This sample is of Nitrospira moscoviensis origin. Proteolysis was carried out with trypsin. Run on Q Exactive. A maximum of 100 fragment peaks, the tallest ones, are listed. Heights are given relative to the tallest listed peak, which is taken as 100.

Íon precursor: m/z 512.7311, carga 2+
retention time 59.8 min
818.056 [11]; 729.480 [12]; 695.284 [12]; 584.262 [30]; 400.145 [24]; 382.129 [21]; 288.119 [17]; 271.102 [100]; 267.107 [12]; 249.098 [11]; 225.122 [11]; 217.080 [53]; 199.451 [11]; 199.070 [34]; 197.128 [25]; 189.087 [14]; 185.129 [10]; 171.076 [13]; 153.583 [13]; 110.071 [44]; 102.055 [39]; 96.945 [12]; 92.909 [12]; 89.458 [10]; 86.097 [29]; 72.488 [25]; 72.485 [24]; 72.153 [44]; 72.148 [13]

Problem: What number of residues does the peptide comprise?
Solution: The peptide has 9 residues.

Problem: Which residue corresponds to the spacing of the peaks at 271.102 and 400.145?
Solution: The difference is 129.043, which corresponds to glutamate (E), residue mass 129.043.

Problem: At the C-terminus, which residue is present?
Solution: That is aspartate (D).

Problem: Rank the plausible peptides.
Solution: (-17.03)-QLSEALEHD (firm, 98%)

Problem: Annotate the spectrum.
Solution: 271.10 = y(2), 400.15 = y(3), 584.26 = y(5), 225.12 = b(2), 382.13 = y(3)-H2O, 197.13 = a(2), 185.13 = internal AL, 189.09 = internal SE-CO, 199.07 = internal SE-H2O, 217.08 = internal SE, 249.10 = internal EH-H2O, 267.11 = internal EH, 288.12 = internal SEA, 86.10 = immonium L/I, 102.06 = immonium E, 110.07 = immonium H

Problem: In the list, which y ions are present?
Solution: y2, y3 and y5.

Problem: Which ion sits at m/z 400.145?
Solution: Peak at m/z 400.145, assigned y(3): the last 3 residues (EHD), charge 1+.

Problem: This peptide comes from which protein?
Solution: D-beta-D-heptose 7-phosphate kinase, domain I of bifunctional protein HldE (rfaEa, A0A0K2GFG7), residues 330 to 338.

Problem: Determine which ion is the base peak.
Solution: m/z 271.102 is due to y(2), that is, the last 2 residues (HD), charge 1+.